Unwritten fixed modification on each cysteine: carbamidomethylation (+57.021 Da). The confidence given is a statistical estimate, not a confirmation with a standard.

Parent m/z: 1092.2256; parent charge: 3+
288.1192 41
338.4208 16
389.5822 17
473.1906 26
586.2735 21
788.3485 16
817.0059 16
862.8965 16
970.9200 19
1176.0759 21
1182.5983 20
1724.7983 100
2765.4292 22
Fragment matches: y15 = 1724.7983, y15++ = 862.8965, b4 = 473.1906, b5 = 586.2735
Putative peptide: ELDDILLLDIVQGLPQGEAMDINHQLSER, possible
Neutral mass: 3273.655 Da

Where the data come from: Organism(s): Nitrososphaera viennensis EN76. Experimental condition: strain: EN76; material: cells; treatment: copper limitation (TETA chelator); time: 13 days; extract: TRIzol protein extract. Peptides were produced with trypsin as the protease. For these measurements the instrument was Q Exactive Plus. The peak lists were processed by MaxQuant, which moves fragments of known charge to their 1+ m/z.